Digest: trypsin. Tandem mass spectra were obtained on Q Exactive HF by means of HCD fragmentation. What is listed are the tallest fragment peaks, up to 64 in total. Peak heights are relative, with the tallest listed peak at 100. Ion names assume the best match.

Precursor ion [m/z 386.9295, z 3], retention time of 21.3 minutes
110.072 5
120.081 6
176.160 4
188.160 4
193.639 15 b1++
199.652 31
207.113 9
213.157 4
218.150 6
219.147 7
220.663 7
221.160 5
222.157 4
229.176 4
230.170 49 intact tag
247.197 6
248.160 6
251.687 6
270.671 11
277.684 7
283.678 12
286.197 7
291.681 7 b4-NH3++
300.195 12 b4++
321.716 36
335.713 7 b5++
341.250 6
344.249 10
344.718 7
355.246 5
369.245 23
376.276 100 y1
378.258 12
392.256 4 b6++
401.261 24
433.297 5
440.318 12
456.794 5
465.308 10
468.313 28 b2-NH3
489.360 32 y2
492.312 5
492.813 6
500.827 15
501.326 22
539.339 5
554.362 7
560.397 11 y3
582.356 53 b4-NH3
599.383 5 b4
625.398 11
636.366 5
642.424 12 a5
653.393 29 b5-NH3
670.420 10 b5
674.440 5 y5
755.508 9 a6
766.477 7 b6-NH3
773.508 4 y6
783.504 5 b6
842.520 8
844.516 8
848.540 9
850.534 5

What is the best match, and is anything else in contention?
[TMT6plex]-RVGGALK[TMT6plex] (probable, 95%)

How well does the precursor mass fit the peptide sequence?
Expected m/z 386.9290; deviation +1.4 ppm.

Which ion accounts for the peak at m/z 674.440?
mz=674.440; ion=y5; description=the last 5 residues (GGALK), charge 1+

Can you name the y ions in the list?
y1, y2, y3, y5 and y6.

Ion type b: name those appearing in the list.
b1, b4, b5 and b6.